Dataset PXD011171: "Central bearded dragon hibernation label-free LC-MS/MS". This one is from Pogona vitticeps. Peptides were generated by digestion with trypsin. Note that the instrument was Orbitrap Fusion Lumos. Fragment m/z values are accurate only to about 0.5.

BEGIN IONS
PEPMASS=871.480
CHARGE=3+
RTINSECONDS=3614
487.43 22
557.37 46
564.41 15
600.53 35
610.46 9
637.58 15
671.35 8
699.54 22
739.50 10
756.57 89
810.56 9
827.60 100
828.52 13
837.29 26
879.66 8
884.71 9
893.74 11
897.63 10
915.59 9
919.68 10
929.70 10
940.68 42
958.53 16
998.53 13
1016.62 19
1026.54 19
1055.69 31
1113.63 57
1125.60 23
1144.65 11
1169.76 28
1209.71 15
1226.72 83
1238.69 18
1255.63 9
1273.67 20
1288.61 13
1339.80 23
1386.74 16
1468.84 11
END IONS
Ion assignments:
487.43  y4
600.53  y5
756.57  y7
827.60  y8
940.68  y9
1055.69  y10
1169.76  y11
1226.72  y12
1339.80  y13
1468.84  y14
915.59  b8
1016.62  b9
1144.65  b10
1273.67  b11
637.58  b11++
1386.74  b12
837.29  b15++
893.74  b16++
739.50  y7-NH3
1209.71  y12-NH3
897.63  b8-H2O
699.54  y6 or b6
810.56  b7-H2O or y8-NH3
884.71  b16-H2O++ or y17-NH3++
Candidate peptides:
1) EKTKVIESTQELGNDLAGVIALQR (99%)
Modified residues: none | Elemental formula: C112H194N32O39 | Explained intensity: 70% | Cleavages seen: 12 of 23 | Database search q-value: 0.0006 | From protein: Spectrin beta chain (SPTBN1, A0ABM5FDW6) | Taxon: Pogona vitticeps